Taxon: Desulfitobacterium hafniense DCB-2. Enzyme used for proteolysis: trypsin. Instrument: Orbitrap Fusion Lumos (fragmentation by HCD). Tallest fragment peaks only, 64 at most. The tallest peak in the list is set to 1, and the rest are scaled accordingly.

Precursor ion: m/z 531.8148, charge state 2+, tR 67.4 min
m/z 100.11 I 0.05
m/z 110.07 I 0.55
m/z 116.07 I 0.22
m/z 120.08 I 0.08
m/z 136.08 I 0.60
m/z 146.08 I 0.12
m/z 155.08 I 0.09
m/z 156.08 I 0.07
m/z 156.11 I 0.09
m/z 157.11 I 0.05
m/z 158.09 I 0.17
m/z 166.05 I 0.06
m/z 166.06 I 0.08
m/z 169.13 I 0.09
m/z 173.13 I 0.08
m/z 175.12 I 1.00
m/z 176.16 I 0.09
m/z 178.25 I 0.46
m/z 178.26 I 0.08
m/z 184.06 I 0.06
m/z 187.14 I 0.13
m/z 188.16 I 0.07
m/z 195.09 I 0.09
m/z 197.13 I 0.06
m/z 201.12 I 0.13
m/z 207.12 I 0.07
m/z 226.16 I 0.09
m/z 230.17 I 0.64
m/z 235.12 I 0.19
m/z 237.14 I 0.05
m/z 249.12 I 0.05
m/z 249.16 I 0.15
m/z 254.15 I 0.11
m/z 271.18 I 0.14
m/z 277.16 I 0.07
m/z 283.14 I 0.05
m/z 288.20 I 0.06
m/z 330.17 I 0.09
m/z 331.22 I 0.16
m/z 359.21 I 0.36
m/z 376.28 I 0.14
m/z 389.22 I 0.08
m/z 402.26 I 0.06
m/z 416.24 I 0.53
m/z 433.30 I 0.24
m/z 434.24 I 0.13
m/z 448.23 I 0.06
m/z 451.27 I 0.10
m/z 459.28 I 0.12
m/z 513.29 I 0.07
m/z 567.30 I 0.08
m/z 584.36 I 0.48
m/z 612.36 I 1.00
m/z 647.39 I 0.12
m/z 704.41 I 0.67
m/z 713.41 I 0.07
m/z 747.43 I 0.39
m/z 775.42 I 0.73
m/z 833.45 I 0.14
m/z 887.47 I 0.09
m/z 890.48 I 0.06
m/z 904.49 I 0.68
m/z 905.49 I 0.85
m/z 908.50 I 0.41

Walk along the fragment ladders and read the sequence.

Precursor (2+) at m/z 531.8148: neutral mass 1061.615 Da.

Reading from the C-terminal end, the y series starts at water plus a proton (19.018):
y1 175.12: +156.10 = R
y2 288.20: +113.08 = L/I
y3 451.27: +163.07 = Y
y5 647.39: +196.12 = a mass that would fit P + V
y6 704.41: +57.02 = G
Going from the last y ion to the whole peptide (MH+): 358.21 = E with the terminal +229.16

Start at 1.007 (a proton) and follow the b series from the N-terminus:
b1 359.21: +358.20 = E with the terminal +229.16
b2 416.24: +57.03 = G
b3 513.29: +97.05 = P
b4 612.36: +99.07 = V
b5 775.42: +163.06 = Y
The last b ion falls 269.19 short of MH+ minus water, which corresponds to a mass that would fit L/I + R

The peptide matched here is [+229.1629]-EGPVYIR; its mass is calculated as 1061.607 Da. Telling L from I takes more than these masses.

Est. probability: 99%
Assignments:
  175.12 y1
  288.20 y2
  451.27 y3
  647.39 y5
  704.41 y6
  359.21 b1
  416.24 b2
  513.29 b3
  612.36 b4
  775.42 b5
  157.11 y1-H2O
  158.09 y1-NH3
  271.18 y2-NH3
  434.24 y3-NH3
  331.22 a1
  584.36 a4
  747.43 a5
  155.08 int. GP
  169.13 int. PV-CO
  197.13 int. PV
  249.16 int. YI-CO
  254.15 int. GPV
  277.16 int. YI
  136.08 immonium Y
  230.17 intact tag